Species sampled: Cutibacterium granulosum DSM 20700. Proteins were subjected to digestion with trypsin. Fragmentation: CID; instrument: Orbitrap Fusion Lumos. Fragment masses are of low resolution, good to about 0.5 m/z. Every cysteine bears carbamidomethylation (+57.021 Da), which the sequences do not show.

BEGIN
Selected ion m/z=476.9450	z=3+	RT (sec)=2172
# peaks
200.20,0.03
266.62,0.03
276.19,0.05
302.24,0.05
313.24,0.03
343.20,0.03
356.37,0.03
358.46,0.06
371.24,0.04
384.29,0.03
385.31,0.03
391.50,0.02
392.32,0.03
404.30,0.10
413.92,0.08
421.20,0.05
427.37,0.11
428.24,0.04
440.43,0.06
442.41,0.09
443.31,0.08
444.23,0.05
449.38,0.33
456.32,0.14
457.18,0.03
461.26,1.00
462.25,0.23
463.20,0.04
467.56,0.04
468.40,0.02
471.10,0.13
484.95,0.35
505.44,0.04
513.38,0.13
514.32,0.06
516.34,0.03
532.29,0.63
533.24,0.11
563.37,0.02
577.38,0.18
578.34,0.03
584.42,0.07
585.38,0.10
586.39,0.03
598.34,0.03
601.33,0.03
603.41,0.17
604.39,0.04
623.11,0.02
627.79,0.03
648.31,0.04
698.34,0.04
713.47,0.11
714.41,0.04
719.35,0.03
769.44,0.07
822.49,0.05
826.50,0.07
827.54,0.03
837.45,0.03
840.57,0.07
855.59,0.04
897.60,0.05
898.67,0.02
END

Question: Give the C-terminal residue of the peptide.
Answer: Arginine, R.

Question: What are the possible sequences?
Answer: KAGTLIELAAGQTR, very strong

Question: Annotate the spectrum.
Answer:
* 200.20 = b(2)
* 276.19 = y(2)
* 404.30 = y(3)
* 413.92 = b(8)²⁺
* 449.38 = b(9)²⁺
* 461.26 = y(4)
* 462.25 = y(4) isotope
* 484.95 = b(10)²⁺
* 513.38 = b(11)²⁺
* 532.29 = y(5)
* 533.24 = y(5) isotope
* 577.38 = b(12)²⁺
* 584.42 = b(6)
* 585.38 = y(6)-H2O
* 603.41 = y(6)
* 604.39 = y(6) isotope
* 713.47 = b(7)
* 714.41 = b(7) isotope
* 826.50 = b(8)
* 827.54 = b(8) isotope
* 897.60 = b(9)
* 898.67 = b(9) isotope

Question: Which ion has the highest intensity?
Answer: The signal at m/z 461.26 is annotated y(4): the last 4 residues (GQTR), charge 1+.